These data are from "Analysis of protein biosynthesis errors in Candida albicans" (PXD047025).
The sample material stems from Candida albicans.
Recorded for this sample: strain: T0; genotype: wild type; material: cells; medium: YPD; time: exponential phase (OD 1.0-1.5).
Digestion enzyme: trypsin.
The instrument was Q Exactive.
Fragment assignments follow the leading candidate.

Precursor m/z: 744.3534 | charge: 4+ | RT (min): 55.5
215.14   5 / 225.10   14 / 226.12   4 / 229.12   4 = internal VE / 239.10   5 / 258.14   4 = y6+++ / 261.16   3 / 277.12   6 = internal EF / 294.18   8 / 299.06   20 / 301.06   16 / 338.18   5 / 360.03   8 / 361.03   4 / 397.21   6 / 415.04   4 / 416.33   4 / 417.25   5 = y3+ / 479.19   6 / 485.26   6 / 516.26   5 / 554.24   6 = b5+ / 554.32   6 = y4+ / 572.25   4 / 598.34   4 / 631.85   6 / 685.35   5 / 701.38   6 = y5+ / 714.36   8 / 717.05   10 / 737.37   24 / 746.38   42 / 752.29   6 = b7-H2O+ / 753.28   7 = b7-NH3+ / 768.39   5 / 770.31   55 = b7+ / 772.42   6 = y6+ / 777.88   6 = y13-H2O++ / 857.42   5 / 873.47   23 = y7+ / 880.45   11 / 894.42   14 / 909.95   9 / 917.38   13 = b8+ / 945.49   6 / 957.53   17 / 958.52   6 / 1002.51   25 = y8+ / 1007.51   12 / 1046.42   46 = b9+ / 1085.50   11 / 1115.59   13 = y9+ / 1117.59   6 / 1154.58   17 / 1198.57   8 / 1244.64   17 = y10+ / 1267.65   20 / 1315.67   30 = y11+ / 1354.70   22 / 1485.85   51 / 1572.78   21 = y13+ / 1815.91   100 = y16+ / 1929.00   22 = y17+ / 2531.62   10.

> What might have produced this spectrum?
HNNSTSEFELGSVEQAELETAFHNKR
Certainty: 99%
Next best: none

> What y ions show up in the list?
y3, y4, y5, y6, y7, y8, y9, y10, y11, y13, y16 and y17.

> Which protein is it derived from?
Mitochondrial 37S ribosomal protein MRP1 (CAALFM_C301850WA, A0A1D8PJB1), residues 273 to 298.